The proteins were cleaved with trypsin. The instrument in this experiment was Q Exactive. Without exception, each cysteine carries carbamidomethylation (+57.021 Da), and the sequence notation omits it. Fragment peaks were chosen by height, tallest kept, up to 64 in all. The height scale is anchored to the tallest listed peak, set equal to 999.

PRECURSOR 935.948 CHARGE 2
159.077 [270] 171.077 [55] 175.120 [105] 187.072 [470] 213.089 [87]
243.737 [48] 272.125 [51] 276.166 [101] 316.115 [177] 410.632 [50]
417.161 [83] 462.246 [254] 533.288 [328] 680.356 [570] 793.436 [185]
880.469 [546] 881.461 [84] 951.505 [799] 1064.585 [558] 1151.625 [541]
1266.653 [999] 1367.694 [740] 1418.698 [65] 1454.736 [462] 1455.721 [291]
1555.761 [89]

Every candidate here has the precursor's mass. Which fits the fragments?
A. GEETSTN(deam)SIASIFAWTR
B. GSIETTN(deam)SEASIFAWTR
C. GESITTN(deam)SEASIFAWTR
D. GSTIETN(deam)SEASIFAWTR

A fits best.

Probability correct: 0.99
Fragment matches:
y11: 1266.65
y8: 951.51
y12: 1367.69
y5: 680.36
y9: 1064.59
y7: 880.47
y10: 1151.63
b2: 187.07
y13: 1454.74
y4: 533.29
a2: 159.08
y3: 462.25
y6: 793.44
b3: 316.12
y1: 175.12
y2: 276.17
y14: 1555.76
b4: 417.16